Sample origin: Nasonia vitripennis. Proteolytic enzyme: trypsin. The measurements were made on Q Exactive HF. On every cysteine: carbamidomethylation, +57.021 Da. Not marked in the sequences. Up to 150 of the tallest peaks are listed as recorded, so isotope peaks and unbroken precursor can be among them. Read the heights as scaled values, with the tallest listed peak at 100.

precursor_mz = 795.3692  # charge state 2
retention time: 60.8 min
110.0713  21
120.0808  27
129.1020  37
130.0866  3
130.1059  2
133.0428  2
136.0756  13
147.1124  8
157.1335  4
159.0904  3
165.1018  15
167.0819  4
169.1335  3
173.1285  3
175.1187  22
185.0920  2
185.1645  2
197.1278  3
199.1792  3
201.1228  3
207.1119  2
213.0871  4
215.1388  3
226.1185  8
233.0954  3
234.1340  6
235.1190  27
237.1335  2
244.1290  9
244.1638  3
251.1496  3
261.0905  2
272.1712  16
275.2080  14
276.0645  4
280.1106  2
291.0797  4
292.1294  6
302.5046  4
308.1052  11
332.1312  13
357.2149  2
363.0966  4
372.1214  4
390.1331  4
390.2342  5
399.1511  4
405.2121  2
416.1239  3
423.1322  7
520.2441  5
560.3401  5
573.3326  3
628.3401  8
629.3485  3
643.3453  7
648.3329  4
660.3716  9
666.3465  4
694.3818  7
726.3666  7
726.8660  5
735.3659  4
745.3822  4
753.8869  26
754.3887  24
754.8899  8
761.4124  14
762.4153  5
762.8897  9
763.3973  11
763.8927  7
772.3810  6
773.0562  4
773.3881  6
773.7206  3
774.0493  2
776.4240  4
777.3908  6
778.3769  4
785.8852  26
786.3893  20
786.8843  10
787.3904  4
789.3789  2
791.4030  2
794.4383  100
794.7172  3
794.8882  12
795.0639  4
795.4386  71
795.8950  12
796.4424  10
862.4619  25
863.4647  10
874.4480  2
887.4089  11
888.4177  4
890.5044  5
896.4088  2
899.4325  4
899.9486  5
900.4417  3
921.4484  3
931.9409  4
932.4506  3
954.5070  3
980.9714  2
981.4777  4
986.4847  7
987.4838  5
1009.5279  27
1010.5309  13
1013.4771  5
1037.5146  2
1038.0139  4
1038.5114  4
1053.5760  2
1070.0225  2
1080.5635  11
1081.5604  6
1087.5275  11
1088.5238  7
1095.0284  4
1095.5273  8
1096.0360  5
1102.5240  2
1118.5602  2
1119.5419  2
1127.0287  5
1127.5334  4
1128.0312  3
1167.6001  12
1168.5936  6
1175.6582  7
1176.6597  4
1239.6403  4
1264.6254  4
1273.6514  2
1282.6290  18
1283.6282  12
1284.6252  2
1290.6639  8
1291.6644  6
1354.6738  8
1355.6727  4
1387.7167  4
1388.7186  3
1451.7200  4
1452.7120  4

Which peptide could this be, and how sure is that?
FCDSAFTTSGELVR
Conf.: very strong
Runners-up: none in contention

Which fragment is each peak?
* 120.0808 = imm(F)
* 133.0428 = imm(C(cam))
* 175.1187 = y1
* 280.1106 = a2
* 308.1052 = b2
* 363.0966 = int. CDS
* 423.1322 = b3
* 573.3326 = y5
* 643.3453 = y6-NH3
* 660.3716 = y6
* 761.4124 = y7
* 762.4153 = y7 M+1
* 862.4619 = y8
* 863.4647 = y8 M+1
* 1009.5279 = y9
* 1010.5309 = y9 M+1
* 1080.5635 = y10
* 1081.5604 = y10 M+1
* 1167.6001 = y11
* 1168.5936 = y11 M+1
* 1264.6254 = y12-H2O
* 1282.6290 = y12
* 1283.6282 = y12 M+1
* 1284.6252 = y12 M+2
Likely also present: EMELTVDEPIEER, 2+, precursor 795.37. Ions: b2 261.0905, b3 390.1331, y6 772.3810, y7 887.4089, y9 1087.5275